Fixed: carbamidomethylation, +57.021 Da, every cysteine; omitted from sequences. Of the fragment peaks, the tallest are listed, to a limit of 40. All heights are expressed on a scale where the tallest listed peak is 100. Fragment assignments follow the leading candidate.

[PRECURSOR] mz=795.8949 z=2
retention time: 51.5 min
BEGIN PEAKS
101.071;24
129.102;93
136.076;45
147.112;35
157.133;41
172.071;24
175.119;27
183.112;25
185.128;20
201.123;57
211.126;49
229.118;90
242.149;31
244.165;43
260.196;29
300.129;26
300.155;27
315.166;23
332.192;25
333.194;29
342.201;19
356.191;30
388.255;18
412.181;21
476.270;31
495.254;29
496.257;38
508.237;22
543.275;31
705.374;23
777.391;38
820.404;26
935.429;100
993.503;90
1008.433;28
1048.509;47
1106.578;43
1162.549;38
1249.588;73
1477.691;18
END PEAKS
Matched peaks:
Imm-Q: 101.071
a2: 201.123
b2: 229.118
y2: 260.196
int(ISN): 315.166
b3: 342.201
y4: 476.270
b5: 543.275
y6: 705.374
y7: 820.404
y8: 935.429
y9: 1048.509
y10: 1162.549
y11: 1249.588
y13: 1477.691
Proposed sequence: IDISNIDDTQESKI (prob. 0.99)
Modifications: none
Error: -2.0 ppm
Explained intensity: 41%
Backbone bonds with an ion: 10 of 13
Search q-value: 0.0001
Stretches of unproven order: T9-Q10, E11-S12, K13-I14

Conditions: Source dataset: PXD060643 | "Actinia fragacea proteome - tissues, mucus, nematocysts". The sample was prepared from Actinia fragacea. The sample: material: nematocysts; extract: SDT buffer protein extract, trypsin digest. Digest: trypsin. The measurements were made on Q Exactive HF.